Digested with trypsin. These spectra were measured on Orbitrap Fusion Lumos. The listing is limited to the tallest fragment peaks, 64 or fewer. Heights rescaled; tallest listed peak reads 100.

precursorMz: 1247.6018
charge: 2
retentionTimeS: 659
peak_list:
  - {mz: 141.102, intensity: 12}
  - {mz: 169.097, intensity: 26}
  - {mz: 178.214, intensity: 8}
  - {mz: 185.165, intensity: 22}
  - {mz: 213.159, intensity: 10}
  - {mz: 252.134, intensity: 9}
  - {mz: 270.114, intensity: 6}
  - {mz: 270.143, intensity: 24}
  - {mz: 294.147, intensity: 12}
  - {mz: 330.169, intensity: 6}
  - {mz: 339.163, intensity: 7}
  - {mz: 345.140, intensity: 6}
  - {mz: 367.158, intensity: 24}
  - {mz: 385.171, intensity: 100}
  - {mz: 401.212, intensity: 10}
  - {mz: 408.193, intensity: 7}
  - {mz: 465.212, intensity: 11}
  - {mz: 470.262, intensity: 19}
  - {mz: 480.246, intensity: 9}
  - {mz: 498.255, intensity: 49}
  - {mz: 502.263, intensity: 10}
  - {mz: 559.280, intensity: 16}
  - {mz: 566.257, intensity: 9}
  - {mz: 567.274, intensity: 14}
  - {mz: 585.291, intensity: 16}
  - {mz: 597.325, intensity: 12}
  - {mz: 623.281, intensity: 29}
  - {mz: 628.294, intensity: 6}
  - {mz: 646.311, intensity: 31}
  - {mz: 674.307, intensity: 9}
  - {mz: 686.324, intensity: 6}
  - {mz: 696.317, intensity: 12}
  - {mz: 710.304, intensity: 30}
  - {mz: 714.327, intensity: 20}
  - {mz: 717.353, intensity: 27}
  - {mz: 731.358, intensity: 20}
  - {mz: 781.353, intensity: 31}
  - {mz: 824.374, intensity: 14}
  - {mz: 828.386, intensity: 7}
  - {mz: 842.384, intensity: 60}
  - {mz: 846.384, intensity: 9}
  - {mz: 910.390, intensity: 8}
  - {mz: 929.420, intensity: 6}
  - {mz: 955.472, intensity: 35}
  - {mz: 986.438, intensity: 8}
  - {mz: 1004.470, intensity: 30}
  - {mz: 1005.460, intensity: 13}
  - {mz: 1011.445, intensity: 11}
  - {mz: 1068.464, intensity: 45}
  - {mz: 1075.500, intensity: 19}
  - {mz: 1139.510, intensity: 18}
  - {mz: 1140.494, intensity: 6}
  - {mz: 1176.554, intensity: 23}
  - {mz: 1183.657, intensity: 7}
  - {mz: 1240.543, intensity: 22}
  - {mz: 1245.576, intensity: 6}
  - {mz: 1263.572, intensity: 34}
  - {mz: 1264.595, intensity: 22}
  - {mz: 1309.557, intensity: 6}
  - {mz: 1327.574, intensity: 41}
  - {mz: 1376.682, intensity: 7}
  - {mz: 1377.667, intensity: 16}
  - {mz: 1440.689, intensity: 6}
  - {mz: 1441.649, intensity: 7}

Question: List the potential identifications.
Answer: VIPATDLSEQISTAGTEASGTGNM[Oxidation]K
Estimated probability: 0.99

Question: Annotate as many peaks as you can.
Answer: int PATD at 385.17 | int PATDL at 498.26 | y11 at 1068.46 | y14 at 1327.57 | y14-CH4SO at 1263.57 | y7-CH4SO at 646.31 | y8 at 781.35 | y7 at 710.30 | y11-CH4SO at 1004.47 | y6 at 623.28 | y8-CH4SO at 717.35 | int PAT at 270.14 | y13-CH4SO at 1176.55 | y13 at 1240.54 | a2 at 185.17 | y12-CH4SO at 1075.50 | y12 at 1139.51 | y6-CH4SO at 559.28 | int PATDLS at 585.29 | b6 at 597.33 | y2 at 294.15 | y4 at 465.21 | y10 at 1011.45 | b2 at 213.16 | y5-CH4SO at 502.26 | y4-CH4SO at 401.21 | y5 at 566.26 | int PAT-H2O at 252.13 | y9 at 910.39 | y3 at 408.19 | y14-H2O at 1309.56 | int SEQ at 345.14

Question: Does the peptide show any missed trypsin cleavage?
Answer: None.

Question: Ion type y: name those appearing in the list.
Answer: y2, y3, y4, y5, y6, y7, y8, y9, y10, y11, y12, y13 and y14.

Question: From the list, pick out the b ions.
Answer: b2 and b6.